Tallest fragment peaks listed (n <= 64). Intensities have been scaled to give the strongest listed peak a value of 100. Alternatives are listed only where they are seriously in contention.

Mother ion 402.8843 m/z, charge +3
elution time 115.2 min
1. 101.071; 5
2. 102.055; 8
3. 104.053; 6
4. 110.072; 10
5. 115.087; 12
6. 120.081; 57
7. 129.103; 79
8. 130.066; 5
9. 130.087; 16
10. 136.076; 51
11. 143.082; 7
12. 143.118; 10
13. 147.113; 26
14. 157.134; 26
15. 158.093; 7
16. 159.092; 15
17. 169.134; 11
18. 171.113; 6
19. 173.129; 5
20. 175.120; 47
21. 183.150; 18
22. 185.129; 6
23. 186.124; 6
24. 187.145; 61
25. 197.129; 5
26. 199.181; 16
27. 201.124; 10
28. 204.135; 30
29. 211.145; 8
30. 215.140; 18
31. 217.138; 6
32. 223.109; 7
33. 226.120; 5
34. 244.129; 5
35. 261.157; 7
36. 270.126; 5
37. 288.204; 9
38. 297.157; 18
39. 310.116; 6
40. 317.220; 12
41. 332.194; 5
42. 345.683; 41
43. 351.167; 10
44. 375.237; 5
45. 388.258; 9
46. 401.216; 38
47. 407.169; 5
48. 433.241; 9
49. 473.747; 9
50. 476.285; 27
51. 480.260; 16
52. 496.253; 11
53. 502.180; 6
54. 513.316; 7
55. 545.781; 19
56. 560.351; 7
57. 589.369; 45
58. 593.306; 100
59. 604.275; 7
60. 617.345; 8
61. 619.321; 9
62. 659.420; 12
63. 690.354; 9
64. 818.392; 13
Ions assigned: y1 +K 147.11, y2 +G 204.14, y3 +L 317.22, y4 +A 388.26, y8 818.39, y9++ +K 473.75, b2 +IF 261.16, b6 690.35, y1-H2O 129.10, y1-NH3 130.09, b3-H2O++ 186.12, b4-NH3++ 244.13, imm(E) 102.06, imm(F) 120.08
Top hit: IFKDDAEALGK
How sure: confident, 99%
Could also be: none close
Molecular formula: C54H87N13O18
Theoretical neutral mass: 1205.6292 Da
Mass error: +1.5 ppm
Intensity explained: 26%
Measured neutral mass: 1205.631 Da
Residues the ladder does not order: I1-F2, D4-A6

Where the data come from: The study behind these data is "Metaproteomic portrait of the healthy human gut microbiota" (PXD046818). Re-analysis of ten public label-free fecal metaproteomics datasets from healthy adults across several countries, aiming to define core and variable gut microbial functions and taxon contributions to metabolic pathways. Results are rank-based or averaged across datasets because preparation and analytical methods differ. The enzyme used for digestion was trypsin. The mass spectrometer used was orbitrap, with HCD as the fragmentation method.